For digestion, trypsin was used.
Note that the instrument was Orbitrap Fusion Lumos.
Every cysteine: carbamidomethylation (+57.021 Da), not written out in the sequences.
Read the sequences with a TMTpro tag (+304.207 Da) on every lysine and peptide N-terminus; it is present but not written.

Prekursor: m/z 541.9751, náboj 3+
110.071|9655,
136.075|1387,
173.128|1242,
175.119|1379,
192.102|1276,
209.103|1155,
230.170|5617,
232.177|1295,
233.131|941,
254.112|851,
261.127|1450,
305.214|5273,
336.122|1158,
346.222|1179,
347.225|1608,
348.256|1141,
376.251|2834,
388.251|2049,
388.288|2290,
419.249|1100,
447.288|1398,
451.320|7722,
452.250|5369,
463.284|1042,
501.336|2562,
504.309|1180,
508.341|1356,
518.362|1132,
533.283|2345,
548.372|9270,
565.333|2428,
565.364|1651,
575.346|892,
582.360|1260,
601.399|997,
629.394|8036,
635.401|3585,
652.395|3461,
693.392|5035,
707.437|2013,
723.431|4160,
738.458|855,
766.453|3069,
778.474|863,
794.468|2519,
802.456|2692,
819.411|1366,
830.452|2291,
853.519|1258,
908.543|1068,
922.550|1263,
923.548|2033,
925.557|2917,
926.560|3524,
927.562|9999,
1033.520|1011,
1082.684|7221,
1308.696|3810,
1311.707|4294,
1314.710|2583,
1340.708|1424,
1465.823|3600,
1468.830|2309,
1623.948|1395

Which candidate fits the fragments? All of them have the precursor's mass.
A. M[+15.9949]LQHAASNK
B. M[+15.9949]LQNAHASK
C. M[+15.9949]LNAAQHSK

A fits best.

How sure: almost certain
Marked peaks: 110.071: H immonium | 629.394: b3-CH4SO+ | 451.320: y1+ | 452.250: b1+ | 305.214: whole tag | 693.392: b3+ | 723.431: y4+ | 652.395: y3+ | 766.453: b4-CH4SO+ | 802.456: a4+ | 501.336: b2-CH4SO+ | 794.468: y5+ | 565.333: b2+ | 830.452: b4+ | 565.364: y2+